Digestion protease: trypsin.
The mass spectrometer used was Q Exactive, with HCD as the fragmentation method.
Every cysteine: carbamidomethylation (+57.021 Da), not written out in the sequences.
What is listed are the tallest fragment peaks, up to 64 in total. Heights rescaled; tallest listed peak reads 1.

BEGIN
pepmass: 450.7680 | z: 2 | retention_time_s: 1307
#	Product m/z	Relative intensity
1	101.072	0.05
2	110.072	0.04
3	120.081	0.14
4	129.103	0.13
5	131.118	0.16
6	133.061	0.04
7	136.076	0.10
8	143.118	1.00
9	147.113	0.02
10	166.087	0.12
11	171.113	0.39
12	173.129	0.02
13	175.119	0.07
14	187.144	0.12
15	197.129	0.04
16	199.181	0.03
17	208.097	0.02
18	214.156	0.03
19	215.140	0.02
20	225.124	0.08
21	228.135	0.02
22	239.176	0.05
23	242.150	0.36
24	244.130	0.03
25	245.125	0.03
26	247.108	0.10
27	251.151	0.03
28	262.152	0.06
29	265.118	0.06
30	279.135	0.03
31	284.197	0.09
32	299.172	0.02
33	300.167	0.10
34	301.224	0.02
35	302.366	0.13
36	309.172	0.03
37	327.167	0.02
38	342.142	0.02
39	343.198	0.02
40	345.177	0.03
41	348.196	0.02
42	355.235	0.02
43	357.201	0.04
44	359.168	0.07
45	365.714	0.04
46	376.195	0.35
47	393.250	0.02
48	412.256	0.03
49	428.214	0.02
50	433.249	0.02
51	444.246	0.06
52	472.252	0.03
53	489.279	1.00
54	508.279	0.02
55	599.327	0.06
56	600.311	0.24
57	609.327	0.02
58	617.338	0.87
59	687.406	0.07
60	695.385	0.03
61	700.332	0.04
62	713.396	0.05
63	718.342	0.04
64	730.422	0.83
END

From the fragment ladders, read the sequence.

Given a precursor m/z of 450.7680 and a charge of 2+, the neutral mass equals 899.521 Da.

y ions read from the C-terminal end; the starting point is water plus a proton (19.018):
y1 175.119: +156.101 = R
y2 262.152: +87.033 = S
y3 376.195: +114.043 = N
y4 489.279: +113.084 = L/I
y5 617.338: +128.059 = Q
y6 730.422: +113.084 = L/I
Subtracting the last y ion from MH+: 170.11 = tentatively A + V, or G + L/I, order unknown

b series (read from the N-terminus; start 1.007, a proton):
b2 171.113: +170.106 = tentatively A + V, or G + L/I, order unknown
b3 284.197: +113.084 = L/I
b4 412.256: +128.059 = Q

Sequence with mass gaps: {170.106}LQLNSR. Each L may be isoleucine.

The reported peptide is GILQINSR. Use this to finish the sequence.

- GI: calculated 170.106, observed 170.106
The peptide's calculated mass is 899.519 Da.

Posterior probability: 99%
Fragment matches:
m/z 101.072: immonium Q
m/z 143.118: a2+
m/z 171.113: b2+
m/z 175.119: y1+
m/z 214.156: int(LQ-CO)
m/z 228.135: int(IN)
m/z 242.150: int(LQ)
m/z 245.125: y2-NH3+
m/z 262.152: y2+
m/z 284.197: b3+
m/z 300.167: y5-H2O++
m/z 309.172: y5++
m/z 355.235: int(ILQ)
m/z 357.201: y6-NH3++
m/z 359.168: y3-NH3+
m/z 365.714: y6++
m/z 376.195: y3+
m/z 412.256: b4+
m/z 472.252: y4-NH3+
m/z 489.279: y4+
m/z 599.327: y5-H2O+
m/z 600.311: y5-NH3+
m/z 617.338: y5+
m/z 713.396: y6-NH3+
m/z 730.422: y6+